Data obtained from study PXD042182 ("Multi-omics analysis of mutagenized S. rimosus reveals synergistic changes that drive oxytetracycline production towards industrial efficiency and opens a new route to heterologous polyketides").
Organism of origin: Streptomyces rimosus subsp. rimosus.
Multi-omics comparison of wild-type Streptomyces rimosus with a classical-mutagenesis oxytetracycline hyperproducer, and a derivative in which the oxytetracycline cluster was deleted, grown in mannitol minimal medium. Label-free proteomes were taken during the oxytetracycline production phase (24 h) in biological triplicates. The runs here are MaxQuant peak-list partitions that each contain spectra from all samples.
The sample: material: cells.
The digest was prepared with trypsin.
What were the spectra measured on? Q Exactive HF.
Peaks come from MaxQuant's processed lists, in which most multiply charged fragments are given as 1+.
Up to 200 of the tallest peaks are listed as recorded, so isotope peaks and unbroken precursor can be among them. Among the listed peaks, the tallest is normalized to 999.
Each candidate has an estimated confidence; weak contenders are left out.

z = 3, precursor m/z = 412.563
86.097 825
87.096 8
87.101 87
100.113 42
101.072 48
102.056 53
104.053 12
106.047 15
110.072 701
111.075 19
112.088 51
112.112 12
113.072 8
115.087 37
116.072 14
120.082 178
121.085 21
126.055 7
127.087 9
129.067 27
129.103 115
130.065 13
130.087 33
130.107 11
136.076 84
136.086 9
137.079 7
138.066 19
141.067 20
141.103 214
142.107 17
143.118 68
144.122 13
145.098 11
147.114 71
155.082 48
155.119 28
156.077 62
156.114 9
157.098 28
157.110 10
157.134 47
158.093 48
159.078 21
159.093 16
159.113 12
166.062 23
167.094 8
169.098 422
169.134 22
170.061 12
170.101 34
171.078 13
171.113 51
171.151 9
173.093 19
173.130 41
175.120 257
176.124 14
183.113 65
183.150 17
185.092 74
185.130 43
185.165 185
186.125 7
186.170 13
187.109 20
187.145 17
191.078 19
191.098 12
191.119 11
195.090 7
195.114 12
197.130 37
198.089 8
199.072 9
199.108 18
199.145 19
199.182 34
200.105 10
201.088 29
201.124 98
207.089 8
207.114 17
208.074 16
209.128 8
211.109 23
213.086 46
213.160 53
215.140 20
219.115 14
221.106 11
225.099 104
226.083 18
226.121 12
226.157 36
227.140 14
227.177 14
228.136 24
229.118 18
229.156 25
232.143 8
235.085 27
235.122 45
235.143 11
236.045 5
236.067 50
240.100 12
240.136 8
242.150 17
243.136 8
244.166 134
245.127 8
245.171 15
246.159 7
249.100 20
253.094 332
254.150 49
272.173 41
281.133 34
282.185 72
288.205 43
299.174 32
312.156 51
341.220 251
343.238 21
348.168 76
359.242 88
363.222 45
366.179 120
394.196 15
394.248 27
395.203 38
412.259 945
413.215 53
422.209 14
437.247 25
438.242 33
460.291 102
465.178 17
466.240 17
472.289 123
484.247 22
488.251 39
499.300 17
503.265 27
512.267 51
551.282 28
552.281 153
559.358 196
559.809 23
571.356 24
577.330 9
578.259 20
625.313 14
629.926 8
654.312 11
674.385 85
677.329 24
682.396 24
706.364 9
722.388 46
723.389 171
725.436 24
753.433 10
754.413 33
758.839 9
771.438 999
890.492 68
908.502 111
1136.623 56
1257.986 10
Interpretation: VLDHPDVTAIR, very high, 99%
Modifications: none; Formula: C54H90N16O17; Calculated mass: 1234.6670 Da; Bond coverage: 9 of 10; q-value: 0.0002; Taxon: Streptomyces rimosus; Observed mass: 1234.667 Da
Fragment matches:
175.120: y1 +R
288.205: y2 +I
359.242: y3 +A
460.291: y4 +T
559.358: y5 +V
674.385: y6 +D
771.438: y7 +P
908.502: y8 +H
512.267: y9²⁺ +D
213.160: b2 +VL
677.329: b6
157.110: y1-H2O
158.093: y1-NH3
753.433: y7-H2O
754.413: y7-NH3
890.492: y8-H2O
503.265: y9-H2O²⁺
559.809: y10-H2O²⁺
185.165: a2
145.098: int TA-CO
155.082: int TA-H2O
157.134: int AI-CO
173.093: int TA
173.130: int VT-CO
183.113: int VT-H2O
185.092: int PD-CO
185.130: int AI
201.124: int VT
213.086: int PD
225.099: int DH-CO
229.118: int LD
235.122: int HP
253.094: int DH
312.156: int PDV
366.179: int LDH
465.178: int DHPD
86.097: immonium L/I
110.072: immonium H
112.088: immonium R-NH3
87.101: immonium L/I M+1
111.075: immonium H M+1
176.124: y1 M+1
186.170: a2 M+1